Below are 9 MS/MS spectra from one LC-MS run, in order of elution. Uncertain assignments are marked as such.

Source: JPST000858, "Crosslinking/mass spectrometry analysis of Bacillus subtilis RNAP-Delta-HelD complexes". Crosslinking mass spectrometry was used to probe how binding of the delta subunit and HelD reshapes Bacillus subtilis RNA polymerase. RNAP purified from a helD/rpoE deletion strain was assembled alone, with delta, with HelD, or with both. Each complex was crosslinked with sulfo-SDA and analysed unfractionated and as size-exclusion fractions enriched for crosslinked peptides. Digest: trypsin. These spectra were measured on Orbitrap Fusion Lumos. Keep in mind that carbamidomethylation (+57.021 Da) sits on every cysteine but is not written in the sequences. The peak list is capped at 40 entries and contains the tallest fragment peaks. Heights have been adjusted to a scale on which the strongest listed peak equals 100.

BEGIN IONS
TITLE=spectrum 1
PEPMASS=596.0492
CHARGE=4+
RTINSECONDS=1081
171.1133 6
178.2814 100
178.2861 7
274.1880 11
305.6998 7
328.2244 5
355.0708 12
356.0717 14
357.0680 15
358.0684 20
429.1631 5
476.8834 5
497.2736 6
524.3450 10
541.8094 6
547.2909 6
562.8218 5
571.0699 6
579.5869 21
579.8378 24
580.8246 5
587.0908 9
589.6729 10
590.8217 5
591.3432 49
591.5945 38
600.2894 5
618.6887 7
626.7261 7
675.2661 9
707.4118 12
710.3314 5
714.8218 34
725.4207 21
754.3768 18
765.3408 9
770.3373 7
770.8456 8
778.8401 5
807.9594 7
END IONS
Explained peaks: no ion series assigned
Candidates: unidentified
Measured neutral mass: 2380.168 Da

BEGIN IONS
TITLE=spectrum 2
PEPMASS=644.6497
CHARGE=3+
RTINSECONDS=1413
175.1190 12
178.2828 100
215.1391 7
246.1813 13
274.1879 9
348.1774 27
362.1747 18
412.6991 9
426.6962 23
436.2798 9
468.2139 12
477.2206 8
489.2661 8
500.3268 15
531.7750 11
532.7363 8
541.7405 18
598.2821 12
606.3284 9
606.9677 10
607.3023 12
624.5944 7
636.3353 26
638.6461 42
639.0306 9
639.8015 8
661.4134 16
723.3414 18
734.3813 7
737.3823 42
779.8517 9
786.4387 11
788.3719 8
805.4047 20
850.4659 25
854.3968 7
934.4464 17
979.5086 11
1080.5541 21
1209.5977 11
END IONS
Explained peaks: 246.1813 y2, 489.2661 y4, 636.3353 y5, 737.3823 y6, 850.4659 y7, 979.5086 y8, 1080.5541 y9, 1209.5977 y10, 606.9677 y15 3+, 723.3414 b6, 362.1747 b6 2+, 426.6962 b7 2+, 477.2206 b8 2+, 541.7405 b9 2+, 598.2821 b10 2+, 779.8517 b13 2+, 531.7750 y9-H2O 2+, 532.7363 b9-H2O 2+, 639.8015 b11-H2O 2+, 638.6461 precursor-H2O 3+, 215.1391 internal LT, 607.3023 y15 3+ M+1
Candidates:
  [Acetyl]-ADKQTHETELTFDQVK, 0.99
Intensity explained: 54%; Bond coverage: 10 of 15; Measured neutral mass: 1930.927 Da; Stretches of unproven order: D2-H6, V15-K16

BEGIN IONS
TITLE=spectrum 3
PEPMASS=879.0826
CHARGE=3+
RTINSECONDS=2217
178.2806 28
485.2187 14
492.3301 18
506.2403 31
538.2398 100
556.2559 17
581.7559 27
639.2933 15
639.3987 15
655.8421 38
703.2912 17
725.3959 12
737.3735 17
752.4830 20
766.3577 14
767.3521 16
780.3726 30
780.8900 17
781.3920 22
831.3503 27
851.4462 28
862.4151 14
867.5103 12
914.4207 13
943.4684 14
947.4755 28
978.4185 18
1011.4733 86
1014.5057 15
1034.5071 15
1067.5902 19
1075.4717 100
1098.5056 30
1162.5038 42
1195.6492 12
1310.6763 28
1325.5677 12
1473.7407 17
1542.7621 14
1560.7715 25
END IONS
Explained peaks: 485.2187 y3, 556.2559 y4, 703.2912 y5, 831.3503 y6, 978.4185 y7, 1075.4717 y8, 538.2398 y8 2+, 1162.5038 y9, 581.7559 y9 2+, 1325.5677 y10, 492.3301 b4, 639.3987 b5, 752.4830 b6, 867.5103 b7, 1067.5902 b9, 1195.6492 b10, 1310.6763 b11, 655.8421 b11 2+, 1473.7407 b12, 737.3735 b12 2+, 1560.7715 b13, 780.8900 b13 2+, 639.2933 y5-CH4SO, 767.3521 y6-CH4SO, 914.4207 y7-CH4SO, 1011.4733 y8-CH4SO, 506.2403 y8-CH4SO 2+, 1098.5056 y9-CH4SO, 1542.7621 b13-H2O, 781.3920 b13 2+ M+1
Candidates:
  IKHLFIDEAQDYSPFQM[Oxidation]AYM[Oxidation]R, 0.99
Intensity explained: 81%; Bond coverage: 14 of 20; Measured neutral mass: 2634.226 Da; Stretches of unproven order: I1-L4, E8-A9, Y19-R21

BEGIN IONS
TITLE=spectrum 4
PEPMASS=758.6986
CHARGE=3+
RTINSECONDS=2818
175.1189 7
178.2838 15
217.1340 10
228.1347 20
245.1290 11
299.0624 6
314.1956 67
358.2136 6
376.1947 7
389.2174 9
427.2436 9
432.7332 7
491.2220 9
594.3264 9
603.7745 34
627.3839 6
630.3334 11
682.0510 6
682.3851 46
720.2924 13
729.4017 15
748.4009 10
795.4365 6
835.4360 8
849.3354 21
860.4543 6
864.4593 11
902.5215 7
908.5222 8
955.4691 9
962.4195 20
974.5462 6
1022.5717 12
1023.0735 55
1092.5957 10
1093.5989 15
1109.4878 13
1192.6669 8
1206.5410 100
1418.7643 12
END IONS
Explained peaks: 175.1189 y1, 1206.5410 y10, 603.7745 y10 2+, 795.4365 b8, 955.4691 b9
Candidates:
  IIEEAPAACLDESVRQEMGR, 0.60
  another sequence or form, 0.40
Measured neutral mass: 2273.074 Da

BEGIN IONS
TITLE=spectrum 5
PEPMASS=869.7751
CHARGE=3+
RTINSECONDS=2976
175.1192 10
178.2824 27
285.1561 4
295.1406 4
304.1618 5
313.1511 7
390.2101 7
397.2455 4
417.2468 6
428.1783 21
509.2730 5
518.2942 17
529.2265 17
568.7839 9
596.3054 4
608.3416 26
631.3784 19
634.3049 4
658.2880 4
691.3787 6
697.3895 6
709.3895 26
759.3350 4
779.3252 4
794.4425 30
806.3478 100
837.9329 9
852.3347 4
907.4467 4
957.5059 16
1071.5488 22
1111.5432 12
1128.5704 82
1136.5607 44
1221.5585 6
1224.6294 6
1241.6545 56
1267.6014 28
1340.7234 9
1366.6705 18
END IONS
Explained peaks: 175.1192 y1, 1136.5607 y9, 568.7839 y9 2+, 1267.6014 y10, 634.3049 y10 2+, 1366.6705 y11, 1241.6545 b12, 1340.7234 b13, 1224.6294 b12-NH3
Candidates:
  IETAKNGGNVKEVMDQALEEYIR, 0.60
  another sequence or form, 0.40
Measured neutral mass: 2606.303 Da

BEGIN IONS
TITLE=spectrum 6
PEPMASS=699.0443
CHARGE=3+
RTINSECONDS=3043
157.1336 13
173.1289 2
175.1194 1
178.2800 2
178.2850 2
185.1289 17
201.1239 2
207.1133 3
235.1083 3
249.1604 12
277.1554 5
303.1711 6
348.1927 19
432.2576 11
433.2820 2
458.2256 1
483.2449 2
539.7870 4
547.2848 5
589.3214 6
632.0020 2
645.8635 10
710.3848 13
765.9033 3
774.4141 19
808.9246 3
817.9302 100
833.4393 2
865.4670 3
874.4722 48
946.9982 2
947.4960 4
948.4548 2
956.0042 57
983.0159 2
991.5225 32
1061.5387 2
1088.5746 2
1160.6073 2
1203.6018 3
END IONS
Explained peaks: 175.1194 y1, 432.2576 y4, 547.2848 y5, 483.2449 y8 2+, 539.7870 y9 2+, 589.3214 y10 2+, 645.8635 y11 2+, 710.3848 y12 2+, 774.4141 y13 2+, 817.9302 y14 2+, 874.4722 y15 2+, 956.0042 y16 2+, 991.5225 y17 2+, 185.1289 b2, 348.1927 b3, 948.4548 y8-NH3, 1061.5387 y9-NH3, 1160.6073 y10-NH3, 765.9033 y13-NH3 2+, 808.9246 y14-H2O 2+, 865.4670 y15-H2O 2+, 946.9982 y16-H2O 2+, 947.4960 y16-NH3 2+, 983.0159 y17-NH3 2+, 157.1336 a2, 173.1289 internal LS-CO, 201.1239 internal LS, 207.1133 internal AY-CO, 235.1083 internal AY, 249.1604 internal YL-CO, 277.1554 internal YL, 458.2256 internal LSQE
Candidates:
  IAYLSQEIVIFRDDLSGR, 0.99
Intensity explained: 95%; Bond coverage: 13 of 17; Measured neutral mass: 2094.111 Da; Stretches of unproven order: F11-D13, L15-G17

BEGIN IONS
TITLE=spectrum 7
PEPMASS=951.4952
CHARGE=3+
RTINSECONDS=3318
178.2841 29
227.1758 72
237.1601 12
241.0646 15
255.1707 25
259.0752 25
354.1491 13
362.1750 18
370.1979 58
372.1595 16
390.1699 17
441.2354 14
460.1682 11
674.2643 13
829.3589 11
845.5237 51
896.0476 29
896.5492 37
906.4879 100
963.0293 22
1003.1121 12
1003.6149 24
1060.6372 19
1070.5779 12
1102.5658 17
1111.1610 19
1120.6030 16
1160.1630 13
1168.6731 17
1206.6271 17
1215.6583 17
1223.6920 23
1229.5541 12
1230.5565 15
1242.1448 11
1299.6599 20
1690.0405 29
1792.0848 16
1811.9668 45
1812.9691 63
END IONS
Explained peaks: no ion series assigned
Candidates: no confident match
Measured neutral mass: 2851.464 Da

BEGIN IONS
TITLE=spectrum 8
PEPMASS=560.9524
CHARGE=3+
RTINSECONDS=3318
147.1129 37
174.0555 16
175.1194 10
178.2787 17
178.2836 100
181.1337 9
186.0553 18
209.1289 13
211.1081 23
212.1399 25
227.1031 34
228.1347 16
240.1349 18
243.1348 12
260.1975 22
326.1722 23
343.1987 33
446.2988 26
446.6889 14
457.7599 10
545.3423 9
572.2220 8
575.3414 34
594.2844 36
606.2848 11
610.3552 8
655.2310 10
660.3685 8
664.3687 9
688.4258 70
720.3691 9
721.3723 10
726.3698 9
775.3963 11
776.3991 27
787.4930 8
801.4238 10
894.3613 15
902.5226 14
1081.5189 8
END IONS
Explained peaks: no ion series assigned
Candidates: none found
Measured neutral mass: 1679.835 Da

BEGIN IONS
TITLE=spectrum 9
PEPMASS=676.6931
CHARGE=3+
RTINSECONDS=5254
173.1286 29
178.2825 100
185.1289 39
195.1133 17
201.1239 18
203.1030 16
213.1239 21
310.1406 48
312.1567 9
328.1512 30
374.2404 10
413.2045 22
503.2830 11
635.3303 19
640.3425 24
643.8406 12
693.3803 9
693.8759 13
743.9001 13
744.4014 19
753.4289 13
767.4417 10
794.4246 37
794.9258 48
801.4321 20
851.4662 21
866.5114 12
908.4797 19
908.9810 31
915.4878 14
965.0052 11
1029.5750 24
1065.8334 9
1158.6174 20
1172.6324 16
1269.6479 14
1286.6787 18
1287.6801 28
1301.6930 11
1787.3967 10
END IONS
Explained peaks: no ion series assigned
Candidates: unidentified
Measured neutral mass: 2027.057 Da